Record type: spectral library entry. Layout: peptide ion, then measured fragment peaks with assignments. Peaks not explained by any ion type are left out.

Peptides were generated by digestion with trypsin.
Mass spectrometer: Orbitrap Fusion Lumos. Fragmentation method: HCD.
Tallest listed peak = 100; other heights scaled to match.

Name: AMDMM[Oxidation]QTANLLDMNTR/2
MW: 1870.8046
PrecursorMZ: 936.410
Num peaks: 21
175.090 18 a2
175.119 66 y1
203.085 15 b2
276.168 25 y2
318.113 97 b3
390.211 38 y3
394.111 15 internal DMM[Oxidation]
449.154 16 b4
521.252 72 y4
596.188 14 b5
636.279 86 y5
749.363 77 y6
862.448 45 y7
976.491 75 y8
1047.528 100 y9
1131.559 13 y10-17
1148.576 98 y10
1259.614 22 y11-17
1276.633 61 y11
1359.675 15 y12-64
1423.671 14 y12
Match probability: 0.90
Runners-up: AMDM[Oxidation]MQTANLLDMNTR (0.05)

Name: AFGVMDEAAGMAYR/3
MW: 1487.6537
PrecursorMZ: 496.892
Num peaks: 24
102.055 7 E immonium
104.053 8 M immonium
120.081 100 F immonium
136.076 18 Y immonium
158.093 3 y1-17
175.120 18 y1
191.118 22 a2
219.114 6 b2
276.135 7 b3
316.115 3 internal DEA
321.157 3 y2-17
338.184 6 y2
347.209 4 a4
375.204 5 b4
376.119 3 internal MDE
409.221 23 y3
540.261 11 y4
597.283 47 y5
668.320 26 y6
739.358 9 y7
750.315 6 b7
821.351 4 b8
868.399 3 y8
983.426 5 y9
Match probability: 0.99

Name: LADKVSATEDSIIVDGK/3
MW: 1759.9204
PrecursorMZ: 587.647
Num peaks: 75
102.055 8 E immonium
129.103 15 y1-18
130.087 3 y1-17
147.113 7 y1
157.134 30 a2
173.129 10 internal SI-28
175.072 3 internal DS-28
183.114 3 internal SI-18
185.129 22 b2
185.166 5 internal IV-28
186.125 4 y2-18
199.181 5 internal II-28
201.124 4 internal SI
203.067 4 internal DS
203.104 4 internal TE-28
204.135 37 y2
213.161 3 internal IV
227.067 3 internal ED-18
227.176 3 internal II
231.099 5 internal TE
244.130 6 internal DK
245.078 3 internal ED
266.162 3 y5^2
298.141 6 internal DSI-18
300.157 4 b3
301.153 3 y3-18
314.209 3 internal SII
315.168 3 internal ADK
316.152 3 internal DSI
319.163 42 y3
322.704 3 y6^2
328.188 3 internal IVD
343.199 6 b7^2
346.126 5 internal TED
384.718 5 b8-18^2
400.221 4 y4-18
414.237 5 internal ADKV
418.232 49 y4
428.253 5 b4
429.237 3 internal DSII
449.240 5 b9-18^2
458.245 3 b9^2
506.753 3 b10-18^2
509.311 3 b5-18
513.305 2 y5-18
515.759 9 b10^2
527.322 10 b5
531.317 100 y5
550.270 10 b11-18^2
559.275 9 b11^2
614.354 6 b6
644.401 27 y6
667.380 5 b7-18
685.391 15 b7
731.433 26 y7
768.429 10 b8-18
779.905 4 y15-18^2
780.406 4 y15-18^2 isotope
786.439 13 b8
788.910 9 y15^2
815.424 5 y16-18^2
824.429 8 y16^2
824.930 9 y16^2 isotope
828.451 4 y8-18
846.461 34 y8
915.482 5 b9
957.492 4 y9-18
975.503 11 y9
1030.509 7 b10
1076.551 5 y10
1099.531 14 b11-18
1117.541 13 b11
1212.616 3 b12-18
1230.626 4 b12
1234.620 5 y12
Match probability: 0.99

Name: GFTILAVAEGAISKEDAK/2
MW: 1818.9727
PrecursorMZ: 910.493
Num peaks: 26
120.081 65 F immonium
129.103 54 y1-18
130.087 16 y1-17
147.113 30 y1
177.103 17 a2
201.124 22 y2-17
218.151 34 y2
288.136 45 b3-18
306.146 77 b3
391.236 17 a4
401.220 59 b4-18
419.231 58 b4
504.320 18 a5
532.316 20 b5
585.341 23 b6-18
590.320 23 y5
603.353 26 b6
677.348 40 y6
790.430 18 y7
918.491 54 y9
1047.535 44 y10
1118.572 100 y11
1200.625 38 y12-17
1217.640 61 y12
1288.676 73 y13
1401.760 31 y14
Match probability: 0.98